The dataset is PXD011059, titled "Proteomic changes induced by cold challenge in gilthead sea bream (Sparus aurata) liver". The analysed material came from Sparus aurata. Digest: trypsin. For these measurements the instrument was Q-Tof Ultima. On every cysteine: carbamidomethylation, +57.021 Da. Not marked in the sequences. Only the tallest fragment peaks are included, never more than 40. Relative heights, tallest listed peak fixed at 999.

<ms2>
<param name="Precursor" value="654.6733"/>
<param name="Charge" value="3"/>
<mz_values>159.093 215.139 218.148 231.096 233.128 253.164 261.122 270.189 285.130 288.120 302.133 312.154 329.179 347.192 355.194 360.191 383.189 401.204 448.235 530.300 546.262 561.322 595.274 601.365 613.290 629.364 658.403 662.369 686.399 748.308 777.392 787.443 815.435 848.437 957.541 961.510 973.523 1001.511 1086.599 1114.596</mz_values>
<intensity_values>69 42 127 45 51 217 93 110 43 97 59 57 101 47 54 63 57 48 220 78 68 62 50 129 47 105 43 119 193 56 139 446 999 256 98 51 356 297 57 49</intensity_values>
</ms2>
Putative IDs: {"LRPYVGEWLADTITEAK": "confident"}
Molecular formula: C90H140N22O27
Theoretical neutral mass: 1961.0258 Da
Explained intensity: 88%
Bond coverage: 13 of 16
Source protein: Apolipoprotein A-II (apoa2, A0A671WM58)
Protein's organism: Sparus aurata
Precursor neutral mass: 1960.998 Da
Interpreted peaks:
mz,ion
815.435,b7
787.443,a7
973.523,a8
1001.511,b8
848.437,y8
448.235,y4
253.164,b2-17
686.399,b6
777.392,y7
218.148,y2
662.369,y6
270.189,b2
629.364,b5
329.179,y3-18
288.120,internal ADT
261.122,internal PY
530.300,b4
159.093,immonium W
360.191,internal PYV
561.322,y5
302.133,internal TEA
1086.599,a9
233.128,internal PY-28
961.510,y9
1114.596,b9
401.204,internal LADT
347.192,y3
231.096,internal TE
658.403,a6
215.139,internal TI